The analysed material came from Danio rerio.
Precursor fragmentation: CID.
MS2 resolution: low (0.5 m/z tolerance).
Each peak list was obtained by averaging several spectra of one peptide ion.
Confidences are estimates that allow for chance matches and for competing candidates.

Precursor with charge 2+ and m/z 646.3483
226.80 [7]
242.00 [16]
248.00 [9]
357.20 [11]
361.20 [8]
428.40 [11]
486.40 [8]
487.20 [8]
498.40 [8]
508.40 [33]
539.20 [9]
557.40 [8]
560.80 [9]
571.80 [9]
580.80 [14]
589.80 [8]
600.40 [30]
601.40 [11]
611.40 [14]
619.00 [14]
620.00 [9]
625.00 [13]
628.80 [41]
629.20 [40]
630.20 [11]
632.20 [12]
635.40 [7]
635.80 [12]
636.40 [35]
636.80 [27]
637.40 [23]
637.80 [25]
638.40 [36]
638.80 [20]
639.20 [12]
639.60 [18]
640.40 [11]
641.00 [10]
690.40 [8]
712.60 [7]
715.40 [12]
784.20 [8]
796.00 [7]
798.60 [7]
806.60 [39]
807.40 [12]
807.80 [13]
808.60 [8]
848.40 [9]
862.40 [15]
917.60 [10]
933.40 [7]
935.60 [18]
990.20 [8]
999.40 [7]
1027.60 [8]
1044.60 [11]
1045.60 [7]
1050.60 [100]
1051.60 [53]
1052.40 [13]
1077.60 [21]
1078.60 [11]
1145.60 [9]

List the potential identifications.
{"LQDEGLQFITK": "confident, 99%"}

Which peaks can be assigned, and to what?
361.20 y3; 508.40 y4; 636.40 y5; 806.60 y7; 935.60 y8; 1050.60 y9; 589.80 y10++; 357.20 b3; 486.40 b4; 1044.60 b9; 1145.60 b10; 917.60 y8-H2O; 1027.60 b9-NH3; 807.40 y7 iso1; 1045.60 b9 iso1; 1051.60 y9 iso1

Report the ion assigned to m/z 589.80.
m/z 589.80 is y10++: the last 10 residues (QDEGLQFITK), charge 2+.